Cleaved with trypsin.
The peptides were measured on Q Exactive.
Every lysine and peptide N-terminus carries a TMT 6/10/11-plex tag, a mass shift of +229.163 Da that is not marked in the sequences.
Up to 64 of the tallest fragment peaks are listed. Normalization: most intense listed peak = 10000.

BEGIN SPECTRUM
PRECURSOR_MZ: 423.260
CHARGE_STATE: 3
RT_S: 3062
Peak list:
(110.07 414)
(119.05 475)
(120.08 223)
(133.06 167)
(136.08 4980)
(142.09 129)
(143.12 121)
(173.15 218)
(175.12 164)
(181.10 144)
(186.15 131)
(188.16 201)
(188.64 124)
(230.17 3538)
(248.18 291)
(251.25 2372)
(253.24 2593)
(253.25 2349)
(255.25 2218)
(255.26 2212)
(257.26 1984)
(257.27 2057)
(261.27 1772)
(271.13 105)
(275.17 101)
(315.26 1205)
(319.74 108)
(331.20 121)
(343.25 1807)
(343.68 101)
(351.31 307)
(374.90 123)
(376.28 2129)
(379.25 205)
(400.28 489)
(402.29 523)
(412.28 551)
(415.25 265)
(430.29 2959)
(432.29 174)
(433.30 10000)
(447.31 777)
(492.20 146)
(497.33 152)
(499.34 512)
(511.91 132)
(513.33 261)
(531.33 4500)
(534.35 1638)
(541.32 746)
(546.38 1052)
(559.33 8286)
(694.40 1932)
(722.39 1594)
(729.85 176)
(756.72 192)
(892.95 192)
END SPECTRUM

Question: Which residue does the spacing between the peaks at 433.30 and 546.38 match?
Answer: The step is 113.08; leucine or isoleucine (L/I) has residue mass 113.08 and matches it.

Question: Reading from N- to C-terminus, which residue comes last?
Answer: The residue is lysine (K).

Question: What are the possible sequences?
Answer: LSEYIGK (almost certain)

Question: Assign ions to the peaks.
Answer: 433.30 y(2), 559.33 b(3), 136.08 immonium Y, 531.33 a(3), 230.17 intact tag, 430.29 b(2), 376.28 y(1), 694.40 a(4), 343.25 b(1), 722.39 b(4), 315.26 a(1), 546.38 y(3), 541.32 b(3)-H2O, 412.28 b(2)-H2O, 402.29 a(2), 188.64 y(1)(2+)

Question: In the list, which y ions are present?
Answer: y1, y2 and y3.

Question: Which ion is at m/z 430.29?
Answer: At m/z 430.29 the ion is b(2), which denotes the first 2 residues (LS), charge 1+.

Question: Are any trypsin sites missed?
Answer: No missed cleavages.

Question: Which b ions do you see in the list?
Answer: b1, b2, b3 and b4.